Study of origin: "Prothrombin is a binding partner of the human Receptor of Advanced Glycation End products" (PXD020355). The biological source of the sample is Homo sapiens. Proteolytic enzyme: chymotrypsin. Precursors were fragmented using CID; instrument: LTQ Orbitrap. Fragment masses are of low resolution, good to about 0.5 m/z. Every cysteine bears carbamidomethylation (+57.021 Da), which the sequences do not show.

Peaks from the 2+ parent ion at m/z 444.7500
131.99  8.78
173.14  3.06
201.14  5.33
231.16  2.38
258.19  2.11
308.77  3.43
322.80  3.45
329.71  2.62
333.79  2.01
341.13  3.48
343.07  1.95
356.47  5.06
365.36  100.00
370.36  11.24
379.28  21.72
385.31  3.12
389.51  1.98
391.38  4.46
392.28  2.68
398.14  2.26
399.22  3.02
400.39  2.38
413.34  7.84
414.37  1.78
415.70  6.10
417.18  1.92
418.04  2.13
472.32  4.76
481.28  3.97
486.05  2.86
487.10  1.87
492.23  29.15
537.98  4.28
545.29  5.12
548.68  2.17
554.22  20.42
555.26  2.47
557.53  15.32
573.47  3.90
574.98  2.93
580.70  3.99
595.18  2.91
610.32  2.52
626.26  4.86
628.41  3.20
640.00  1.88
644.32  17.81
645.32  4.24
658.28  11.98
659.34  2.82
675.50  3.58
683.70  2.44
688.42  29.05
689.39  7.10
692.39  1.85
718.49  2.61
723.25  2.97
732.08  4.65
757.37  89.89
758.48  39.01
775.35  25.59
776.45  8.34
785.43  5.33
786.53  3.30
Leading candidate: ISDRWVL
Certainty: confident, 99%
PTMs: none; Chemical formula: C41H65N11O11; Calculated monoisotopic mass: 887.4865 Da; Precursor error: -1.2 ppm; Share of listed intensity explained: 46%; Cleavages seen: 5 of 6; Neutral mass: 887.485 Da
Peak assignments:
131.99,y1
231.16,y2
417.18,y3
688.42,y5
775.35,y6
201.14,b2
472.32,b4
658.28,b5
757.37,b6
399.22,y3-H2O
370.36,b6-H2O^2+
173.14,a2
379.28,b6^2+ or y6-H2O^2+
659.34,b5 M+1
689.39,y5 M+1
758.48,b6 M+1
776.45,y6 M+1